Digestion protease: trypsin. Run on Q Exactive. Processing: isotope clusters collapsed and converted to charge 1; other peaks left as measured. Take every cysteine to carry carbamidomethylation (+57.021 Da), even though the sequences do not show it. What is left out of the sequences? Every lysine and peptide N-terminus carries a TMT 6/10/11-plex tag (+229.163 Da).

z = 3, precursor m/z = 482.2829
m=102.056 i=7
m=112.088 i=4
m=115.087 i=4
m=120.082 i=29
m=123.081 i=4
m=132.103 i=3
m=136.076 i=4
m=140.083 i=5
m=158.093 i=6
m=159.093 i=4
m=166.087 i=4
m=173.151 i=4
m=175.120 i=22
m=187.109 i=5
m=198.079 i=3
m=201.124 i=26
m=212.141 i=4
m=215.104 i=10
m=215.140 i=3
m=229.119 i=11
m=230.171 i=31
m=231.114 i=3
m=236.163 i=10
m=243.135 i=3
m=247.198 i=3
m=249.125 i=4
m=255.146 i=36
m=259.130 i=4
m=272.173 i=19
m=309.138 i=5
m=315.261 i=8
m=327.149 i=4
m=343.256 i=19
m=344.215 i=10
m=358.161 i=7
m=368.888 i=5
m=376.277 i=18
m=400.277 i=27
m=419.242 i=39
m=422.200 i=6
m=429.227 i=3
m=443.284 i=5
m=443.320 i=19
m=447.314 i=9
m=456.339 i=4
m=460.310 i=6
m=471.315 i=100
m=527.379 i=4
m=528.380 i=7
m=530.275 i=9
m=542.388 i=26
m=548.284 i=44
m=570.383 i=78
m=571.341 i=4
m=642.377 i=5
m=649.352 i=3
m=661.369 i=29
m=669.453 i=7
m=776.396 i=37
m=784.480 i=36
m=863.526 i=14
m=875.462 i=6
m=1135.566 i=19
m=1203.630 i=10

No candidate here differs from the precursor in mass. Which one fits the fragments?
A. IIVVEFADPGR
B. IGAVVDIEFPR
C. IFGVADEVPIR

It is B, IGAVVDIEFPR. The b and y ion matches total 3 for A, 13 for B and 2 for C.

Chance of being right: 99%
Identified fragments: 471.315 is b3, 570.383 is b4, 548.284 is y4, 419.242 is y3, 776.396 is y6, 255.146 is y2-NH3, 784.480 is b6, 230.171 is tag ion, 661.369 is y5, 120.082 is F immonium, 400.277 is b2, 542.388 is a4, 201.124 is int. DI-CO, 175.120 is y1, 272.173 is y2, 443.320 is a3, 343.256 is b1, 229.119 is int. DI, 215.104 is int. VD, 530.275 is y4-H2O, 315.261 is a1, 669.453 is b5, 358.161 is int. DIE, 102.056 is E immonium, 158.093 is y1-NH3, 875.462 is y7, 187.109 is int. VD-CO, 112.088 is R-NH3 immonium, 215.140 is int. IE-CO, 243.135 is int. IE, 429.227 is y7-H2O^2